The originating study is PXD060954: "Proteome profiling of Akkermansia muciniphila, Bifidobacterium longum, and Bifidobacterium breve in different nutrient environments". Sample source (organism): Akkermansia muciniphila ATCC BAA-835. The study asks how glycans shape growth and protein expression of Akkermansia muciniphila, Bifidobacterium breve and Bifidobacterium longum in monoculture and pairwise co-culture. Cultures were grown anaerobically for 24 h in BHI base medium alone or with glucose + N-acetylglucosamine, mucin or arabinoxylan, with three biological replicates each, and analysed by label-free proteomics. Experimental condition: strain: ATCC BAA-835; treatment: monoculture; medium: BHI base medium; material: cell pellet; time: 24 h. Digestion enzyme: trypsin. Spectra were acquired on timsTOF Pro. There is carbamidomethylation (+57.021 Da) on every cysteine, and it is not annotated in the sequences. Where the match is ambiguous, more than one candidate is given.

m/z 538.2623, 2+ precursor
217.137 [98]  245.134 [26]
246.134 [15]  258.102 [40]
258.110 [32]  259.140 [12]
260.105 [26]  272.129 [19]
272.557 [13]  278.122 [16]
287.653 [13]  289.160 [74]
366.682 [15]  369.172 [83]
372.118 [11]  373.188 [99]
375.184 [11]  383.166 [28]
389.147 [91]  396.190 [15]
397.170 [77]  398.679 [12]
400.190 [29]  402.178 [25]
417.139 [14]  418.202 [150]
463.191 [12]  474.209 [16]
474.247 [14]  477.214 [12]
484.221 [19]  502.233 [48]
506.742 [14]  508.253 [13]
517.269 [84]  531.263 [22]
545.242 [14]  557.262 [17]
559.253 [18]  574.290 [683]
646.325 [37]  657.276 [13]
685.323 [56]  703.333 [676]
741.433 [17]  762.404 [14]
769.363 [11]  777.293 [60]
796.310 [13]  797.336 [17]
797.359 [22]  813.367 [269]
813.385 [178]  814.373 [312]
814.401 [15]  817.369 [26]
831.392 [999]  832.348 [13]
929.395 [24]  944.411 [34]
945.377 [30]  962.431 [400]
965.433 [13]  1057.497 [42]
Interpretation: IMQEGVENR
ID confidence: 99%
Molecular formula: C43H74N14O16S
Monoisotopic mass: 1074.5128 Da
Intensity explained: 78%
Bonds covered: 7 of 8
Protein: Alanine--glyoxylate transaminase (Amuc_0703, B2UQ05)
Residues the ladder does not order: N8-R9
Interpreted peaks: 217.137 [a2+]; 245.134 [b2+]; 259.140 [y4++]; 260.105 [MQ internal]; 287.653 [y5++]; 289.160 [y2+]; 373.188 [b3+]; 389.147 [MQE internal]; 400.190 [y3-H2O+]; 418.202 [y3+]; 484.221 [b4-H2O+]; 502.233 [b4+]; 517.269 [y4+]; 557.262 [y5-NH3+]; 559.253 [b5+]; 574.290 [y5+]; 685.323 [y6-H2O+]; 703.333 [y6+]; 813.385 [y7-H2O+]; 814.373 [y7-NH3+]; 831.392 [y7+]; 944.411 [y8-H2O+]; 962.431 [y8+]